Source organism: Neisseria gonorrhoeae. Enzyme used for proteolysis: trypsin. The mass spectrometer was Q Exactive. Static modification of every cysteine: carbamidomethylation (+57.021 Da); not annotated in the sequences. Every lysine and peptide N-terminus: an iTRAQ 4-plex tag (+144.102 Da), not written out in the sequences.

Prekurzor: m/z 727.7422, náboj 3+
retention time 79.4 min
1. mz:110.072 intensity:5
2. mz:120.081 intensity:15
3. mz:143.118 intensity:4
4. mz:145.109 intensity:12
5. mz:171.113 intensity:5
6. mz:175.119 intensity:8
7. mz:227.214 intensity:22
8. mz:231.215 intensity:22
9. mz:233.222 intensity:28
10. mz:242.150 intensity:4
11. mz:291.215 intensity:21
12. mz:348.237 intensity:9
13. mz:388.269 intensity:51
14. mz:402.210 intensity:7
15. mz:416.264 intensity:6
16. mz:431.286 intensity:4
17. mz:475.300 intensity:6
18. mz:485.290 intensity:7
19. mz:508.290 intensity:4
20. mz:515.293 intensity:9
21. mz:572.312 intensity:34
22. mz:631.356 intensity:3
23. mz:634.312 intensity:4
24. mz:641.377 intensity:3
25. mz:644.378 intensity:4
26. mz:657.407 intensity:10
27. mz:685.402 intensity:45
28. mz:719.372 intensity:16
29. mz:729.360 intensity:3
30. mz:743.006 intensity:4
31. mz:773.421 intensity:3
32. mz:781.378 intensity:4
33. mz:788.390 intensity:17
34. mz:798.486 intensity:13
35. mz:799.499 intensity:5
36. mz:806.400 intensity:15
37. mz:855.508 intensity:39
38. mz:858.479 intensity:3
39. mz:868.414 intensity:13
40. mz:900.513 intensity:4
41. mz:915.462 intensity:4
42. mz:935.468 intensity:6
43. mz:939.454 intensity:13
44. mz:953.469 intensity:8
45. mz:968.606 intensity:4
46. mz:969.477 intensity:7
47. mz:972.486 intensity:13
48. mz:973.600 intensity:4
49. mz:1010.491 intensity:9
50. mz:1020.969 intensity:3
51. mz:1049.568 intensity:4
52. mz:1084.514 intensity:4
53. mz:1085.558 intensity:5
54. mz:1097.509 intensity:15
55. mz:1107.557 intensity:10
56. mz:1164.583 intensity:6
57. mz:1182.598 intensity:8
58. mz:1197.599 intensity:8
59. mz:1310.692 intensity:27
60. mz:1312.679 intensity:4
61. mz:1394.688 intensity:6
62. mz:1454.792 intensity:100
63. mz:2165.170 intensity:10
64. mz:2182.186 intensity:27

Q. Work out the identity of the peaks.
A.
- 291.215: y1 +K
- 388.269: y2 +P
- 475.300: y3 +S
- 915.462: y8
- 972.486: y9 +G
- 402.210: b2 +EQ
- 515.293: b3 +L
- 572.312: b4 +G
- 685.402: b5 +L
- 798.486: b6 +L
- 855.508: b7 +G
- 657.407: a5
- 145.109: cleaved tag

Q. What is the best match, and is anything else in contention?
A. EQLGLLGLQLGGGDNPSPK, probability 99%